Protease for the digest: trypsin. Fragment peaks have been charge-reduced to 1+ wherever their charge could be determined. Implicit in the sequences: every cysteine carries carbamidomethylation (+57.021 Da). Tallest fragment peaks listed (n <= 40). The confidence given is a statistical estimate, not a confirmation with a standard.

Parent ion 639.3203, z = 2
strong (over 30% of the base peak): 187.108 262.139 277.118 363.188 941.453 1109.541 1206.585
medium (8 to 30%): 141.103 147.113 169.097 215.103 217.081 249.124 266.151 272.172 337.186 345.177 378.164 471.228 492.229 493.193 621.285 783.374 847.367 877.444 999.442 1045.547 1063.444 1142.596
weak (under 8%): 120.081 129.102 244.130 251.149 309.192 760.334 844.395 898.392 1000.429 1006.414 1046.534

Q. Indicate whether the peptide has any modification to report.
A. Yes. Modification(s): oxidation on M9.

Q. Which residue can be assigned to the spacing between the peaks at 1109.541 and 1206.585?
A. gap=97.044; residue=proline (P); residue mass=97.053

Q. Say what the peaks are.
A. 141.103 a2, 169.097 b2, 266.151 b3, 272.172 y2, 309.192 a4, 337.186 b4, 471.228 y9²⁺, 844.395 y8, 941.453 y9, 1045.547 y11-CH4SO, 1109.541 y11, 1142.596 y12-CH4SO, 1206.585 y12

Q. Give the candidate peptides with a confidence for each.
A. APPAPPDAM(ox)AAPR [firm, 99%]

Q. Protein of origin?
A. Fibronectin type-III domain-containing protein 3a isoform X1 (LOC113501482, A0A7E5WE53, Trichoplusia ni), residues 419 to 431.

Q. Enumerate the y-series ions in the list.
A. y2, y8, y9, y11 and y12.